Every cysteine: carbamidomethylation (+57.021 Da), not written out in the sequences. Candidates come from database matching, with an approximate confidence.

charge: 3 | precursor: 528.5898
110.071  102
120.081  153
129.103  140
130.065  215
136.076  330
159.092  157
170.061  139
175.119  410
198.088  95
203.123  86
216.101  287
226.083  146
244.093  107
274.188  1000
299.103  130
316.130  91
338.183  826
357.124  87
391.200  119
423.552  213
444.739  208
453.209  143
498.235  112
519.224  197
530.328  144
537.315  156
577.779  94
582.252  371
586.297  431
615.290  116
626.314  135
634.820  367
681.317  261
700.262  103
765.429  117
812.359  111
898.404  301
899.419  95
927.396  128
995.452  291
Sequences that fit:
* WEPPADTGGRQDVR, 90%
Modifications: none | Theoretical neutral mass: 1582.7488 Da | Error: -0.8 ppm | Backbone bonds with an ion: 5 of 13 | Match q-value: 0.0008 | Protein match: Ephrin type-A receptor 1 (EPHA1, P21709) | Residues: 352-365 | Organism: Homo sapiens | Measured neutral mass: 1582.748 Da | Order not fixed by the main ion series: W1-E2, P4-D6, T7-D12
Explained peaks: 159.09 [immonium W], 175.12 [y1], 274.19 [y2], 316.13 [b2], 391.20 [y11(3+)], 423.55 [y12(3+)], 444.74 [y8(2+)], 577.78 [y11-NH3(2+)], 586.30 [y11(2+)], 626.31 [y12-NH3(2+)], 634.82 [y12(2+)]

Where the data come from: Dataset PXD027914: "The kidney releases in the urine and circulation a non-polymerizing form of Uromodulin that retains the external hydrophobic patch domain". The sample originates from Homo sapiens. Recorded for this sample: material: urine; method: Orbitrap Exploris 480, FAIMS 3 compensation voltages, 180 min gradient. The digest was prepared with trypsin. The spectra were recorded with HCD fragmentation.